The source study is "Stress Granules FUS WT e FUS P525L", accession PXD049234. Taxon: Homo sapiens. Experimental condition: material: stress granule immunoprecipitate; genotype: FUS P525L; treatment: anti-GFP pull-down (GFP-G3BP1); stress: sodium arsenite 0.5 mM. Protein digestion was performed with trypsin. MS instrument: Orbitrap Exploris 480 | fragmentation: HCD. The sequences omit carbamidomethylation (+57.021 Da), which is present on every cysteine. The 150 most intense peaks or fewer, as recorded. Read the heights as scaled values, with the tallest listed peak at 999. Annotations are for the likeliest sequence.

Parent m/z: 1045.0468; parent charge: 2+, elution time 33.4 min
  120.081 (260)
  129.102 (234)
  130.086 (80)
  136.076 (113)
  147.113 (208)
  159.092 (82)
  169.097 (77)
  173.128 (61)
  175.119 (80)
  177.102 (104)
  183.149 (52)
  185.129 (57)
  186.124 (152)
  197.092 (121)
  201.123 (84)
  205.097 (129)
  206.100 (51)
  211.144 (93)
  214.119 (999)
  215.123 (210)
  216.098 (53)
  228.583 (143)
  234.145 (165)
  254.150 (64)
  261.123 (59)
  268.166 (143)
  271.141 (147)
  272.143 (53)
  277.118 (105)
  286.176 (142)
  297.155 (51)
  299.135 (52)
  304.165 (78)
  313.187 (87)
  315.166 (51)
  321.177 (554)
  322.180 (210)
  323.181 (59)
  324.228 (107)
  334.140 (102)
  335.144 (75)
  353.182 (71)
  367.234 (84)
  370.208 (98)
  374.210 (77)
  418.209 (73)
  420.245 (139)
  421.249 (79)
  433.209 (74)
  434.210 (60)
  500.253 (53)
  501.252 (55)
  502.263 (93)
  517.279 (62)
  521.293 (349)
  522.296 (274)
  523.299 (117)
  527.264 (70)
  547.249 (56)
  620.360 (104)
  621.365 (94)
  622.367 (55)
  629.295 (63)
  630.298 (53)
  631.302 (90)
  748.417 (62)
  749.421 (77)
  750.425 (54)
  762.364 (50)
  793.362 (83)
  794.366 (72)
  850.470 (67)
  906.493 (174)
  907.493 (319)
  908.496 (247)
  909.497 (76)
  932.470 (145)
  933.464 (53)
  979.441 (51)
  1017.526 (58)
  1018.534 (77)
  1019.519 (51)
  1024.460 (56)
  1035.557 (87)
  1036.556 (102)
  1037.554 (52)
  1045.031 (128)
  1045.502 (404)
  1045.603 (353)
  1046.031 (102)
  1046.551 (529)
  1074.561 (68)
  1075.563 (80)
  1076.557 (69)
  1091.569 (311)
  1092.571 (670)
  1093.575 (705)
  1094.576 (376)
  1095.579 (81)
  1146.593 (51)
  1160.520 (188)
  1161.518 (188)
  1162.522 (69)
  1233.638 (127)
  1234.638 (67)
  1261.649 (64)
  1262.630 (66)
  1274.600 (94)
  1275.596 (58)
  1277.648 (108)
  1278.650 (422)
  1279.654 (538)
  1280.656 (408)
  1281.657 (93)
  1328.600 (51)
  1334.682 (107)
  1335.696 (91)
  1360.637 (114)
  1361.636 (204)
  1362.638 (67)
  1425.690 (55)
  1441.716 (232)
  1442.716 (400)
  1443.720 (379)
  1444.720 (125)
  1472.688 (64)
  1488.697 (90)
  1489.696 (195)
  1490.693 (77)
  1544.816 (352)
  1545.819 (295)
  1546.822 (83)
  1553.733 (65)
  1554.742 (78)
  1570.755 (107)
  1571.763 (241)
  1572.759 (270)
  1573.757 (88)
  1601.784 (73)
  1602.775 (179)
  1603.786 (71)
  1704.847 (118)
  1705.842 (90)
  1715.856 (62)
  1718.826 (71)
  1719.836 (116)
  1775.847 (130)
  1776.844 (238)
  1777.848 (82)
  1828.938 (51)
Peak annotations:
y1	147.113
y7	762.364
y9	932.470
y11	1146.593
y12	1233.638
y13	1334.682
y15	1544.816
y16	1704.847
b2	185.129
b3	286.176
y1-H2O	129.102
y1-NH3	130.086
y2-NH3	201.123
y3-H2O	315.166
b3-H2O	268.166
b4-H2O	367.234
b5-H2O	527.264
y12 M+1	1234.638
y13 M+1	1335.696
y15 M+1	1545.819
y15 M+2	1546.822
y16 M+1	1705.842
Leading candidate: LATVCPLTSTLGLQTAEDAK
Match confidence: highly likely
Formula: C89H153N23O32S; Error: +0.8 ppm; Bonds covered: 10 of 19; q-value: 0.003; Protein: Centrosomal protein of 97 kDa (CEP97, Q8IW35); Location: 270-289; Taxon: Homo sapiens; Precursor neutral mass: 2088.079 Da; Termini: one end was not made by the enzyme; Residues the ladder does not order: L1-A2, P6-L7, T10-L11, G12-L13, Q14-A19